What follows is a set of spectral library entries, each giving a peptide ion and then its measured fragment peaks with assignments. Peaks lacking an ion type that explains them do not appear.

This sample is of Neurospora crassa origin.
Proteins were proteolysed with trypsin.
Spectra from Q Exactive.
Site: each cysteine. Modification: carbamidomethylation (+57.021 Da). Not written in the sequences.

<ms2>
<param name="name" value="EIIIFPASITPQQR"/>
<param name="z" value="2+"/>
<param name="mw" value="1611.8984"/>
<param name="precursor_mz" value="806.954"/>
<mass_to_charge>101.071 120.081 175.119 215.139 243.134 338.208 356.218 511.263 528.289 829.454 997.542 1144.609</mass_to_charge>
<h>0.163 0.349 0.207 0.332 0.658 0.150 0.485 0.120 0.205 0.123 1.000 0.281</h>
<assignment>"immonium Q" "immonium F" "y1" "a2" "b2" "b3-H2O" "b3" "y4-NH3" "y4" "y7" "y9" "y10"</assignment>
</ms2>
Chance of being right: 0.99

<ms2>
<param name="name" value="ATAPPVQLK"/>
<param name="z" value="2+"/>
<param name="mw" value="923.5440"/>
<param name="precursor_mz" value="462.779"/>
<mass_to_charge>101.071 129.102 130.086 145.097 147.113 155.081 173.092 226.119 260.197 325.187 341.218 422.241 584.376 681.429 752.461</mass_to_charge>
<h>0.223 1.000 0.375 0.209 0.552 0.781 0.209 0.256 0.189 0.238 0.332 0.166 0.564 0.553 0.125</h>
<assignment>"immonium Q" "y1-H2O" "y1-NH3" "a2" "y1" "b2-H2O" "b2" "b3-H2O" "y2" "internal PVQ" "y6^2+" "internal PPVQ" "y5" "y6" "y7"</assignment>
</ms2>
Chance of being right: 0.99

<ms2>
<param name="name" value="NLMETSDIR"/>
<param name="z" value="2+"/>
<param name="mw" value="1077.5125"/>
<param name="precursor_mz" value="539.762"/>
<mass_to_charge>104.053 158.092 175.119 200.139 228.134 233.095 261.090 271.176 288.203 359.174 591.310 702.342 720.352 851.392</mass_to_charge>
<h>0.150 0.066 0.340 0.976 0.227 0.043 0.051 0.065 1.000 0.073 0.197 0.073 0.284 0.489</h>
<assignment>"immonium M" "y1-NH3" "y1" "a2" "b2" "internal ME-CO" "internal ME" "y2-NH3" "y2" "b3" "y5" "y6-H2O" "y6" "y7"</assignment>
</ms2>
Chance of being right: 0.99

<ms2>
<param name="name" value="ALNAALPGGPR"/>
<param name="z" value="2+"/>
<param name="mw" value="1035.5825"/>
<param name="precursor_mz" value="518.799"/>
<mass_to_charge>155.082 157.134 158.092 175.119 185.129 186.087 228.134 257.124 299.172 370.207 466.239 483.267 596.352 667.389 738.425 852.467</mass_to_charge>
<h>0.110 0.616 0.219 0.478 0.261 0.242 0.121 0.209 0.264 0.105 0.212 1.000 0.346 0.564 0.296 0.417</h>
<assignment>"internal PG" "a2" "y1-NH3" "y1" "b2" "internal NA" "internal LN" "internal NAA" "b3" "b4" "y5-NH3" "y5" "y6" "y7" "y8" "y9"</assignment>
</ms2>
Chance of being right: 0.99